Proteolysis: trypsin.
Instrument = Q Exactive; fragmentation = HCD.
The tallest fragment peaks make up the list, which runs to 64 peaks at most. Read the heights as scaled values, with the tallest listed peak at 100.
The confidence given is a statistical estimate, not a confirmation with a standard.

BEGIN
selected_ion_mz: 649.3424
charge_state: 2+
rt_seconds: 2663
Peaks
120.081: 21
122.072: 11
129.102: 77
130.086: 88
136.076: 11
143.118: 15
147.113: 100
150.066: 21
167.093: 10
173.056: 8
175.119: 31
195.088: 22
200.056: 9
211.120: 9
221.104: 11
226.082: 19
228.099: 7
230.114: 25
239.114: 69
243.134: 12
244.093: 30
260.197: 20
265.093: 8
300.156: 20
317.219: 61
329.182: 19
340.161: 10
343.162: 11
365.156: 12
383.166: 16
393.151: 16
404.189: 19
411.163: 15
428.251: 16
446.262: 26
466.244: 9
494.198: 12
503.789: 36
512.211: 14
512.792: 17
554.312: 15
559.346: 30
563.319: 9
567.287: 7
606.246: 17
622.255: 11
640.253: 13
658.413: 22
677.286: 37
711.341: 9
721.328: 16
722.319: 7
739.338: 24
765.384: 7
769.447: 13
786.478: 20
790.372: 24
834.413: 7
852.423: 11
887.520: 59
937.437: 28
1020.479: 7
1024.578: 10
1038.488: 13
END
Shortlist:
  GDTHTQVLEGLK (confidence 0.99)
Mods: none | Mass error: +2.2 ppm | Intensity explained: 72% | Observed mass: 1296.670 Da | Residues the ladder does not order: G1-D2
Assignments: y1 = 147.113, y1-NH3 = 130.086, y1-H2O = 129.102, internal-TH = 239.114, y3 = 317.219, y8 = 887.520, y9-H2O(2+) = 503.789, y5 = 559.346, y4 = 446.262, internal-TQ = 230.114, b7 = 739.338, y6 = 658.413, internal-LEG = 300.156, y2 = 260.197, y7 = 786.478, internal-TQV = 329.182, y9(2+) = 512.792, y4-H2O = 428.251, b7-H2O = 721.328, a4 = 383.166, b4-H2O = 393.151, b4 = 411.163, y10-H2O(2+) = 554.312, b5 = 512.211, y7-NH3 = 769.447, b10 = 1038.488, internal-LE = 243.134, b5-H2O = 494.198, b6-H2O = 622.255, internal-TH-H2O = 221.104, b8 = 852.423, internal-THT = 340.161, y9 = 1024.578, y10(2+) = 563.319, internal-TH-CO = 211.120, a7 = 711.341, internal-HTQV = 466.244, b2 = 173.056, b11-H2O(2+) = 567.287, b8-H2O = 834.413, b10-H2O = 1020.479